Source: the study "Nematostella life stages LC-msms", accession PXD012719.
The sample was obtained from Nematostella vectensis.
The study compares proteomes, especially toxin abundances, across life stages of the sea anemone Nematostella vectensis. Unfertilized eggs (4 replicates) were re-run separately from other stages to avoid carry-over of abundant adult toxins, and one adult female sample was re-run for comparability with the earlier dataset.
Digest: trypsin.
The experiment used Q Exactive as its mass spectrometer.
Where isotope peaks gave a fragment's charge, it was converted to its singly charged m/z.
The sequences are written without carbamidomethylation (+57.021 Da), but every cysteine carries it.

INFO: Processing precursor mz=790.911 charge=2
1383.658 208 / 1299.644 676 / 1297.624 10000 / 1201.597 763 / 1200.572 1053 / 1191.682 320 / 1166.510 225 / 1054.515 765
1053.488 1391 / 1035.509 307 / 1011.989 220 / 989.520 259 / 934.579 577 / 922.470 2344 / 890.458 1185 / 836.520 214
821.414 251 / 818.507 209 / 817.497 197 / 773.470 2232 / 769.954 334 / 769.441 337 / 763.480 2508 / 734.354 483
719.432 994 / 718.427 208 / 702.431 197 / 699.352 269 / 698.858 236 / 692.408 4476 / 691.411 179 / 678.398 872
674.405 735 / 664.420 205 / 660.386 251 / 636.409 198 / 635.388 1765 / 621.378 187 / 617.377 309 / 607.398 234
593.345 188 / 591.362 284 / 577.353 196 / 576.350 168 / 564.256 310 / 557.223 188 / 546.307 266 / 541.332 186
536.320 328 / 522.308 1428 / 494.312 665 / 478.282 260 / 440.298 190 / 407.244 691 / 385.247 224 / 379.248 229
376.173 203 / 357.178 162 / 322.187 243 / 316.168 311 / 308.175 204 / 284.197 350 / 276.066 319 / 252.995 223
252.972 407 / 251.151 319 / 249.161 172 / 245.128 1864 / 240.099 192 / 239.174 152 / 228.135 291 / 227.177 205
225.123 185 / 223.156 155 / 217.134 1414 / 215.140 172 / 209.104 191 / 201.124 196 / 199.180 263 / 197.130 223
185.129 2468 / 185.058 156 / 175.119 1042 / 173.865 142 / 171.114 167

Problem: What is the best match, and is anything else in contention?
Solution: ALVPFMTEFQLER
Confidence in the match: confident

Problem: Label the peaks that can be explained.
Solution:
175.119 y1+
185.129 b2+
284.197 b3+
821.414 y6+
922.470 y7+
1200.572 y9+
1297.624 y10+

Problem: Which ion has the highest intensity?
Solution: mz=1297.624; ion=y10+; description=the last 10 residues (PFMTEFQLER), charge 1+

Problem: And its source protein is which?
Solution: Eukaryotic translation initiation factor 3 subunit A (v1g190699, A7SK48), residues 463 to 475.